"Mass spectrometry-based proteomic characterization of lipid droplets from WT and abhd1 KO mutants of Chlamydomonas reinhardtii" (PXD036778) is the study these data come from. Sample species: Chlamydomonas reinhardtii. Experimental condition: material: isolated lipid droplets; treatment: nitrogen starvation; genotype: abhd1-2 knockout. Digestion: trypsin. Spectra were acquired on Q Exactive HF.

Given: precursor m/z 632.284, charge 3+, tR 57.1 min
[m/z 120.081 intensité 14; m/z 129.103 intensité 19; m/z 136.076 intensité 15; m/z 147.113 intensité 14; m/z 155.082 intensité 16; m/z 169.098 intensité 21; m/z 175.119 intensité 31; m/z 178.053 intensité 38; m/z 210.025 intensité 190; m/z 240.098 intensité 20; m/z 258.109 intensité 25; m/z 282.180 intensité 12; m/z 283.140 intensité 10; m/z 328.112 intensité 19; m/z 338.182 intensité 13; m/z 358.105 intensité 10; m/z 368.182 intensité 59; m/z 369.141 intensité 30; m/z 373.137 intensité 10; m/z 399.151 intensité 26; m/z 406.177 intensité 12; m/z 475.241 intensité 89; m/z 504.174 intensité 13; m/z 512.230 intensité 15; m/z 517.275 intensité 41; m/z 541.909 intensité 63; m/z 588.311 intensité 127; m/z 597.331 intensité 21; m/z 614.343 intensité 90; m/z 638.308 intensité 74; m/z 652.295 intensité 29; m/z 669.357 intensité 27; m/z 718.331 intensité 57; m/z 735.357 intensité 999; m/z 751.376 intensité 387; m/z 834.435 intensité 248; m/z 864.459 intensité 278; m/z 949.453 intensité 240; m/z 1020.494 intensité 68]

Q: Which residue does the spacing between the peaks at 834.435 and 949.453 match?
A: Gap 115.018: aspartate (D), residue mass 115.027.

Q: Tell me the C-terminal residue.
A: Arginine, i.e. R.

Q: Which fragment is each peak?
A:
136.076,Imm-Y
155.082,b2-H2O
175.119,y1
240.098,int(QE-H2O)
258.109,int(QE)
283.140,b3-H2O
338.182,y2
368.182,y5 2+
373.137,int(DAAD)
475.241,y3
504.174,int(EQMD)
638.308,y4
718.331,y5-NH3
735.357,y5
834.435,y6
949.453,y7
1020.494,y8

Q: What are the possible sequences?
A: ATQEQMDAADVPYHYR, probability 99%
Probable co-eluting peptide: DDPALYAENVR, 2+, precursor 631.80. Ions: b3 328.112, b4 399.151, y4 517.275, y5 588.311, y6 751.376, y7 864.459